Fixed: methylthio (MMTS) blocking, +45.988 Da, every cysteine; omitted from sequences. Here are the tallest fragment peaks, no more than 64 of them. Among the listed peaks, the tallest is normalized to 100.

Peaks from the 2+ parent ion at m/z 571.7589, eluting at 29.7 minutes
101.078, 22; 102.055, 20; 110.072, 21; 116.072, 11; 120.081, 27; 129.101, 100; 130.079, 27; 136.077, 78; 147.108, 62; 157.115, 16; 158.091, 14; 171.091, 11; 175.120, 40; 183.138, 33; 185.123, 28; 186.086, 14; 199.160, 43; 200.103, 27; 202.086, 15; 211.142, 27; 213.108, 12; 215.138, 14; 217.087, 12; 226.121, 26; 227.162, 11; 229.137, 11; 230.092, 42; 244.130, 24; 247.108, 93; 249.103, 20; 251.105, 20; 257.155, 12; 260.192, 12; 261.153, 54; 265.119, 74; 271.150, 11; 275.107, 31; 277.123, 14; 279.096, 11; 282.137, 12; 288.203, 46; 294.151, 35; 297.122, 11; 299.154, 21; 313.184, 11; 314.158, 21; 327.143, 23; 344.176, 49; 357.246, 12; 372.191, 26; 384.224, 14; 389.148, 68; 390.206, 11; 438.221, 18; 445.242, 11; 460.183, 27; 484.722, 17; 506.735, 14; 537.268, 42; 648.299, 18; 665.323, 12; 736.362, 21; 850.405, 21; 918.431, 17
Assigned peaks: 129.10 = y1-H2O, 136.08 = imm. Y, 265.12 = a2, 389.15 = b3-H2O, 261.15 = y2, 537.27 = y4, 275.11 = b2-H2O, 120.08 = imm. F, 460.18 = b4-H2O, 372.19 = y3-H2O, 244.13 = y2-NH3, 736.36 = y6, 850.41 = y7, 102.06 = a1, 648.30 = y5-NH3, 665.32 = y5, 390.21 = y3
Peptide matches:
- EYNAQFENK (near certain, 99%)
Elemental formula: C50H71N13O18
Calculated monoisotopic mass: 1141.5040 Da
Error: -0.7 ppm
Intensity explained: 38%
Backbone bonds with an ion: 6 of 8
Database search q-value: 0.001
Measured neutral mass: 1141.503 Da
Stretches of unproven order: E1-Y2, N8-K9

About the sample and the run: Source organism: Solanum tuberosum. Peptides were produced with trypsin as the protease. MS/MS acquired on Q Exactive.